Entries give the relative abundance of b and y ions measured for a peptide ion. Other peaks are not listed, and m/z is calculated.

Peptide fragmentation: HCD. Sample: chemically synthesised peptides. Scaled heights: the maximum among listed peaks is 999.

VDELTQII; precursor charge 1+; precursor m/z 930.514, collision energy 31
1. peak(132.102, 160) [y1]
2. peak(215.103, 420) [b2]
3. peak(344.145, 999) [b3]
4. peak(457.229, 410) [b4]
5. peak(558.277, 290) [b5]
6. peak(686.336, 300) [b6]
7. peak(799.420, 250) [b7]

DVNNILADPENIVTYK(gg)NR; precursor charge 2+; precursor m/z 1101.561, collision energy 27
1. peak(175.119, 20) [y1]
2. peak(215.103, 20) [b2]
3. peak(289.162, 50) [y2]
4. peak(329.146, 50) [b3]
5. peak(443.188, 320) [b4]
6. peak(531.300, 110) [y3]
7. peak(556.273, 480) [b5]
8. peak(669.357, 150) [b6]
9. peak(674.354, 30) [y10²⁺]
10. peak(694.363, 90) [y4]
11. peak(740.394, 90) [b7]
12. peak(767.386, 10) [y12²⁺]
13. peak(795.411, 220) [y5]
14. peak(823.928, 30) [y13²⁺]
15. peak(855.421, 80) [b8]
16. peak(880.471, 20) [y14²⁺]
17. peak(894.479, 150) [y6]
18. peak(937.492, 30) [y15²⁺]
19. peak(994.513, 30) [y16²⁺]
20. peak(1007.563, 50) [y7]
21. peak(1121.606, 70) [y8]
22. peak(1195.559, 10) [b11]
23. peak(1250.649, 20) [y9]
24. peak(1308.643, 40) [b12]
25. peak(1347.702, 999) [y10]
26. peak(1407.711, 20) [b13]
27. peak(1462.729, 400) [y11]
28. peak(1533.766, 360) [y12]
29. peak(1646.850, 340) [y13]
30. peak(1759.934, 20) [y14]

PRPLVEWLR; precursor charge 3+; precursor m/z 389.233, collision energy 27
1. peak(175.119, 230) [y1]
2. peak(232.653, 130) [b4²⁺]
3. peak(237.645, 20) [y3²⁺]
4. peak(254.161, 170) [b2]
5. peak(282.187, 60) [b5²⁺]
6. peak(288.203, 200) [y2]
7. peak(346.708, 50) [b6²⁺]
8. peak(351.214, 20) [b3]
9. peak(456.769, 20) [y7²⁺]
10. peak(464.298, 999) [b4]
11. peak(474.282, 599) [y3]
12. peak(534.819, 40) [y8²⁺]
13. peak(563.366, 310) [b5]
14. peak(603.325, 709) [y4]
15. peak(692.409, 110) [b6]
16. peak(702.393, 80) [y5]

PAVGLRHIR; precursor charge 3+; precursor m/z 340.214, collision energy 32
1. peak(169.097, 120) [b2]
2. peak(175.119, 649) [y1]
3. peak(213.135, 10) [y3²⁺]
4. peak(288.203, 80) [y2]
5. peak(347.727, 20) [y5²⁺]
6. peak(376.238, 180) [y6²⁺]
7. peak(425.262, 210) [y3]
8. peak(425.772, 370) [y7²⁺]
9. peak(461.291, 999) [y8²⁺]
10. peak(581.363, 10) [y4]
11. peak(694.447, 30) [y5]
12. peak(751.469, 30) [y6]

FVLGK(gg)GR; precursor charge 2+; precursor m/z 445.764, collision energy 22
1. peak(232.140, 20) [y2]
2. peak(247.144, 430) [b2]
3. peak(322.696, 210) [y5²⁺]
4. peak(360.228, 50) [b3]
5. peak(372.230, 50) [y6²⁺]
6. peak(417.250, 20) [b4]
7. peak(474.278, 30) [y3]
8. peak(531.300, 320) [y4]
9. peak(644.384, 999) [y5]
10. peak(659.388, 10) [b5]
11. peak(743.452, 40) [y6]

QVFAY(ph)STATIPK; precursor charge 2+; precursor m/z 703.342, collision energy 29
1. peak(147.113, 140) [y1]
2. peak(228.134, 330) [b2]
3. peak(244.166, 999) [y2]
4. peak(357.250, 90) [y3]
5. peak(375.203, 90) [b3]
6. peak(446.240, 10) [b4]
7. peak(458.297, 80) [y4]
8. peak(516.244, 270) [y9²⁺]
9. peak(529.334, 60) [y5]
10. peak(589.778, 539) [y10²⁺]
11. peak(630.382, 70) [y6]
12. peak(717.414, 270) [y7]
13. peak(960.444, 360) [y8]
14. peak(1031.481, 440) [y9]
15. peak(1162.518, 30) [b10]
16. peak(1178.549, 629) [y10]
17. peak(1277.618, 20) [y11]

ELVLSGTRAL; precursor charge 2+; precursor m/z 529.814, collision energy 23
1. peak(132.102, 20) [y1]
2. peak(203.139, 30) [y2]
3. peak(243.134, 430) [b2]
4. peak(342.202, 350) [b3]
5. peak(359.216, 70) [y7²⁺]
6. peak(408.751, 70) [y8²⁺]
7. peak(428.748, 10) [b8²⁺]
8. peak(455.286, 80) [b4]
9. peak(460.288, 50) [y4]
10. peak(464.267, 20) [b9²⁺]
11. peak(517.309, 470) [y5]
12. peak(542.318, 50) [b5]
13. peak(604.341, 999) [y6]
14. peak(717.425, 779) [y7]
15. peak(816.494, 330) [y8]
16. peak(856.489, 20) [b8]
17. peak(927.526, 10) [b9]

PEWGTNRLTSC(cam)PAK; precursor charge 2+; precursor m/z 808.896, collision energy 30
1. peak(147.113, 290) [y1]
2. peak(218.150, 70) [y2]
3. peak(227.103, 470) [b2]
4. peak(315.203, 969) [y3]
5. peak(413.182, 90) [b3]
6. peak(475.233, 190) [y4]
7. peak(562.265, 90) [y5]
8. peak(602.809, 60) [y11²⁺]
9. peak(651.798, 210) [b11²⁺]
10. peak(663.313, 70) [y6]
11. peak(695.848, 999) [y12²⁺]
12. peak(700.325, 90) [b12²⁺]
13. peak(735.843, 130) [b13²⁺]
14. peak(760.370, 270) [y13²⁺]
15. peak(776.397, 150) [y7]
16. peak(841.395, 90) [b7]
17. peak(954.479, 60) [b8]
18. peak(1055.527, 120) [b9]
19. peak(1142.559, 140) [b10]
20. peak(1147.589, 50) [y10]
21. peak(1204.610, 280) [y11]
22. peak(1302.590, 549) [b11]
23. peak(1390.690, 290) [y12]
24. peak(1470.679, 170) [b13]

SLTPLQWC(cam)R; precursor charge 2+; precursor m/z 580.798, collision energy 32
1. peak(175.119, 60) [y1]
2. peak(201.123, 440) [b2]
3. peak(302.171, 150) [b3]
4. peak(325.147, 10) [y4²⁺]
5. peak(335.150, 60) [y2]
6. peak(381.689, 20) [y5²⁺]
7. peak(430.216, 549) [y6²⁺]
8. peak(480.740, 200) [y7²⁺]
9. peak(521.229, 230) [y3]
10. peak(649.287, 400) [y4]
11. peak(762.372, 200) [y5]
12. peak(859.424, 999) [y6]
13. peak(960.472, 190) [y7]

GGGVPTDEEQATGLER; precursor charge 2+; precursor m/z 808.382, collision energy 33
1. peak(115.050, 20) [b2]
2. peak(172.072, 220) [b3]
3. peak(175.119, 110) [y1]
4. peak(271.140, 140) [b4]
5. peak(304.162, 60) [y2]
6. peak(417.246, 20) [y3]
7. peak(474.267, 160) [y4]
8. peak(575.315, 190) [y5]
9. peak(646.352, 230) [y6]
10. peak(673.315, 619) [y12²⁺]
11. peak(774.410, 240) [y7]
12. peak(903.453, 260) [y8]
13. peak(1032.496, 210) [y9]
14. peak(1147.523, 290) [y10]
15. peak(1248.570, 230) [y11]
16. peak(1345.623, 999) [y12]

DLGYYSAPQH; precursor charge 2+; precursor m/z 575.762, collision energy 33
1. peak(156.077, 559) [y1]
2. peak(229.118, 450) [b2]
3. peak(284.135, 40) [y2]
4. peak(286.140, 529) [b3]
5. peak(351.664, 30) [y6²⁺]
6. peak(381.188, 999) [y3]
7. peak(449.203, 60) [b4]
8. peak(452.225, 180) [y4]
9. peak(539.257, 270) [y5]
10. peak(702.321, 320) [y6]
11. peak(865.384, 50) [y7]
12. peak(922.405, 160) [y8]

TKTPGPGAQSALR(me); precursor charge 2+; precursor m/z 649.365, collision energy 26
1. peak(189.135, 10) [y1]
2. peak(230.150, 370) [b2]
3. peak(331.198, 390) [b3]
4. peak(407.233, 40) [y8²⁺]
5. peak(435.743, 60) [y9²⁺]
6. peak(460.288, 20) [y4]
7. peak(484.270, 999) [y10²⁺]
8. peak(534.793, 559) [y11²⁺]
9. peak(588.346, 20) [y5]
10. peak(598.841, 20) [y12²⁺]
11. peak(710.383, 10) [b8]
12. peak(813.458, 100) [y8]
13. peak(870.479, 70) [y9]
14. peak(967.532, 889) [y10]
15. peak(1068.580, 220) [y11]

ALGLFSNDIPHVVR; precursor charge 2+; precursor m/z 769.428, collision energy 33
1. peak(175.119, 150) [y1]
2. peak(185.128, 190) [b2]
3. peak(242.150, 649) [b3]
4. peak(274.187, 120) [y2]
5. peak(355.234, 130) [b4]
6. peak(373.256, 80) [y3]
7. peak(502.302, 20) [b5]
8. peak(510.315, 70) [y4]
9. peak(518.780, 40) [y9²⁺]
10. peak(583.304, 20) [b11²⁺]
11. peak(592.315, 60) [y10²⁺]
12. peak(607.367, 999) [y5]
13. peak(677.367, 60) [y12²⁺]
14. peak(720.452, 370) [y6]
15. peak(818.404, 50) [b8]
16. peak(835.478, 120) [y7]
17. peak(931.488, 20) [b9]
18. peak(949.521, 180) [y8]
19. peak(1036.553, 559) [y9]
20. peak(1165.600, 30) [b11]
21. peak(1183.622, 529) [y10]
22. peak(1264.668, 10) [b12]
23. peak(1296.706, 30) [y11]
24. peak(1353.727, 110) [y12]
25. peak(1363.737, 10) [b13]

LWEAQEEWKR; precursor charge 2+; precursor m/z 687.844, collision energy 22
1. peak(175.119, 250) [y1]
2. peak(300.171, 856) [b2]
3. peak(303.214, 71) [y2]
4. peak(429.213, 285) [b3]
5. peak(473.741, 143) [y7²⁺]
6. peak(489.293, 143) [y3]
7. peak(500.250, 107) [b4]
8. peak(538.262, 571) [y8²⁺]
9. peak(618.336, 143) [y4]
10. peak(628.309, 71) [b5]
11. peak(631.302, 571) [y9²⁺]
12. peak(747.378, 250) [y5]
13. peak(757.352, 71) [b6]
14. peak(875.437, 285) [y6]
15. peak(886.394, 71) [b7]
16. peak(946.474, 571) [y7]
17. peak(1072.473, 71) [b8]
18. peak(1075.517, 999) [y8]
19. peak(1200.568, 71) [b9]